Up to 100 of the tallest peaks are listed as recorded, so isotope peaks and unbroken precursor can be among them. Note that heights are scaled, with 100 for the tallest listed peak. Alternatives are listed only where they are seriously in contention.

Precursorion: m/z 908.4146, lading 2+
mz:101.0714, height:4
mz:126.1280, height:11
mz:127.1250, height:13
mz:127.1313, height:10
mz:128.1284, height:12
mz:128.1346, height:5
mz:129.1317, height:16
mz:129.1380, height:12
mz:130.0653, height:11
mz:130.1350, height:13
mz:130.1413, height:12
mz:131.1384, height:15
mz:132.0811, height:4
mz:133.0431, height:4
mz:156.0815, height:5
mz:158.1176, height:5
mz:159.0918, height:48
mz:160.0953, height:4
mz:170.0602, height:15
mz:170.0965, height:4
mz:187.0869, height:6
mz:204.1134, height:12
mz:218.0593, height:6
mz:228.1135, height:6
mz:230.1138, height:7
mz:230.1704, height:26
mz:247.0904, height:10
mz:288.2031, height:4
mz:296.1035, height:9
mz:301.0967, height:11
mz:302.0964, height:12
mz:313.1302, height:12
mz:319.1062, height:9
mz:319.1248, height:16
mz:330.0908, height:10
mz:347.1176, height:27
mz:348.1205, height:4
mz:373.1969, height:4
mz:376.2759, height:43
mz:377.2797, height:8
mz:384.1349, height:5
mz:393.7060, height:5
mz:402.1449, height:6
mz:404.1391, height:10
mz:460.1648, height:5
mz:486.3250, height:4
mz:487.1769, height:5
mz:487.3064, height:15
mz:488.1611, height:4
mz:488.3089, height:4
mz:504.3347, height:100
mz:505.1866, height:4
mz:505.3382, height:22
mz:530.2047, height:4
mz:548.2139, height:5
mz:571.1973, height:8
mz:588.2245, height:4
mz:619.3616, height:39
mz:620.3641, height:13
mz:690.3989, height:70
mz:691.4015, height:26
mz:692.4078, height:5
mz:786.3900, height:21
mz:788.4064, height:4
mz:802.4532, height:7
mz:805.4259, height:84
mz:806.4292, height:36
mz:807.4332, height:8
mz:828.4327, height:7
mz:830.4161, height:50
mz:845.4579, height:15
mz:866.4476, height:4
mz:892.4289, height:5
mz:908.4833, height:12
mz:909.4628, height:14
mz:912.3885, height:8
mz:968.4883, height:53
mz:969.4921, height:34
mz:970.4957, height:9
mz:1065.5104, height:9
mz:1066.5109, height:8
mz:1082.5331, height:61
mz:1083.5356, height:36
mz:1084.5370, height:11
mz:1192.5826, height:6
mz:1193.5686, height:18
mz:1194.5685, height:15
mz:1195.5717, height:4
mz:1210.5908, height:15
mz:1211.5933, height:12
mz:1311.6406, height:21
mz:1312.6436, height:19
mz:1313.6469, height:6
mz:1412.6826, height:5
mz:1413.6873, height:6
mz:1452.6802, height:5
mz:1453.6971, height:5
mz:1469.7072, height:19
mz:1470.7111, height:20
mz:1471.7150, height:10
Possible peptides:
- WC[+57.0215]GTTQNYDADQK[+229.1629] - 0.99
PTMs: carbamidomethylation on C2 and a TMT 6/10/11-plex tag on K13; Formula: C74[13C]4H115N20[15N]O27S; Error: +2.7 ppm; Bond coverage: 11 of 12; Protein's organism: Mus musculus; Measured neutral mass: 1814.815 Da
Marked peaks: Q immonium = 101.0714, reporter ion = 126.1280, reporter ion = 127.1250, reporter ion = 127.1313, reporter ion = 128.1284, reporter ion = 128.1346, reporter ion = 129.1317, reporter ion = 129.1380, reporter ion = 130.1350, reporter ion = 130.1413, reporter ion = 131.1384, C(cam) immonium = 133.0431, W immonium = 159.0918, W immonium+i = 160.0953, internal C[+57.0215]G = 218.0593, internal TQ = 230.1138, whole tag = 230.1704, internal C[+57.0215]GT-H2O = 301.0967, internal DAD = 302.0964, internal C[+57.0215]GT = 319.1062, a2 = 319.1248, b2 = 347.1176, b2+i = 348.1205, y1 = 376.2759, y1+i = 377.2797, b3 = 404.1391, y2-H2O = 486.3250, b4-H2O = 487.1769, y2-NH3 = 487.3064, y2-NH3+i = 488.3089, y2 = 504.3347, b4 = 505.1866, y2+i = 505.3382, b5-H2O = 588.2245, y3 = 619.3616, y3+i = 620.3641, y4 = 690.3989, y4+i = 691.4015, y4+2i = 692.4078, y5-NH3 = 788.4064, y5 = 805.4259, y5+i = 806.4292, y5+2i = 807.4332, y6 = 968.4883, y6+i = 969.4921, y6+2i = 970.4957, y7-NH3 = 1065.5104, y7-NH3+i = 1066.5109, y7 = 1082.5331, y7+i = 1083.5356, y7+2i = 1084.5370, y8-H2O = 1192.5826, y8-NH3 = 1193.5686, y8-NH3+i = 1194.5685, y8-NH3+2i = 1195.5717, y8 = 1210.5908, y8+i = 1211.5933, y9 = 1311.6406, y9+i = 1312.6436, y9+2i = 1313.6469, y10 = 1412.6826, y10+i = 1413.6873, y11-NH3 = 1452.6802, y11 = 1469.7072, y11+i = 1470.7111, y11+2i = 1471.7150

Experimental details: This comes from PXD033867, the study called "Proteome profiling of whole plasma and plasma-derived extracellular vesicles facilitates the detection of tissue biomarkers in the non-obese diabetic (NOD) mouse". organism=Mus musculus. The sample: strain: NOD; fraction: HiRIEF fraction 01. The digesting enzyme was trypsin. Measured on Q Exactive HF (HCD).